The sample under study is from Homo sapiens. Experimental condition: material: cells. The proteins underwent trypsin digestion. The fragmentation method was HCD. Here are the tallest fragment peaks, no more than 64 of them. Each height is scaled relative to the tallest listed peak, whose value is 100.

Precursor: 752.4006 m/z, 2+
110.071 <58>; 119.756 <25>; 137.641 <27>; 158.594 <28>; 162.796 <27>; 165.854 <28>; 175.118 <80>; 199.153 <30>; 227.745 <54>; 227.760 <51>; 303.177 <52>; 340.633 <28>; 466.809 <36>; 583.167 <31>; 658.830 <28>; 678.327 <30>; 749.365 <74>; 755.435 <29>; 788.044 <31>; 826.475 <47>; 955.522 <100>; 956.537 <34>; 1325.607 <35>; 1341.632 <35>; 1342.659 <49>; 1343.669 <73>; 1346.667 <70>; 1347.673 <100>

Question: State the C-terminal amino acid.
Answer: It is arginine (R).

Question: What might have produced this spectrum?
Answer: [TMTpro]-EDEAPILEQR (confidence 0.99)

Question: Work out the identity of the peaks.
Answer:
| m/z | ion |
|---|---|
| 175.12 | y1 |
| 303.18 | y2 |
| 678.33 | b3 |
| 749.37 | b4 |
| 755.44 | y6 |
| 826.48 | y7 |
| 955.52 | y8 |